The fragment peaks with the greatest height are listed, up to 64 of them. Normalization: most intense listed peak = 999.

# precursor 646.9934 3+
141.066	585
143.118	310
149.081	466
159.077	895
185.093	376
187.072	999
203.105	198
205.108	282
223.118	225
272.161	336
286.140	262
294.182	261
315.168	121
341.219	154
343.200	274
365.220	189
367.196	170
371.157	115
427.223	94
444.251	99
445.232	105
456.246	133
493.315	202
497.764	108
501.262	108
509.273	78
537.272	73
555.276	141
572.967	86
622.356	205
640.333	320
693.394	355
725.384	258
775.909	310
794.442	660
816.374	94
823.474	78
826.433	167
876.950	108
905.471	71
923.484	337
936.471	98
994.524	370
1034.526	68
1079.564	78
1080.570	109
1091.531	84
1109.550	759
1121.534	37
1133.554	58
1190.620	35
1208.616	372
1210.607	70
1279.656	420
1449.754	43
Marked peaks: {"y2 +FK": 294.182, "y3 +A": 365.220, "y4 +K": 493.315, "y5 +E": 622.356, "y6 +A": 693.394, "y7 +T": 794.442, "y8 +E": 923.484, "y9 +A": 994.524, "y9 2+": 497.764, "y10 +D": 1109.550, "y10 2+": 555.276, "y11 +V": 1208.616, "y12 +A": 1279.656, "y12 2+": 640.333, "y13 +K[Acetyl]": 1449.754, "y13 2+": 725.384, "y14 2+ +T": 775.909, "y15 2+ +T": 826.433, "y16 2+ +T": 876.950, "b2 +GE": 187.072, "y8-H2O": 905.471, "y10-H2O": 1091.531, "b4-H2O": 371.157, "a2": 159.077, "internal TT-H2O": 185.093, "internal TT": 203.105, "internal TK[Acetyl]": 272.161, "internal AVD": 286.140, "internal K[Acetyl]AV": 341.219, "internal TK[Acetyl]A": 343.200, "internal K[Acetyl]AVD": 456.246, "immonium K(ac)": 143.118}
Candidate sequences: {"GETTTK[Acetyl]AVDAETAEKAFK": "probable"}
Modifications: acetylation on K6; Matched intensity: 75%; Bond coverage: 15 of 17; Taxon: Streptococcus sp.; Stretches of unproven order: G1-E2, F17-K18

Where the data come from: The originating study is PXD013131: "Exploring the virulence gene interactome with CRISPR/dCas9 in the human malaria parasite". The origin of the sample is Plasmodium falciparum 3D7. The digesting enzyme was trypsin. Spectra were recorded on Q Exactive HF-X using HCD fragmentation.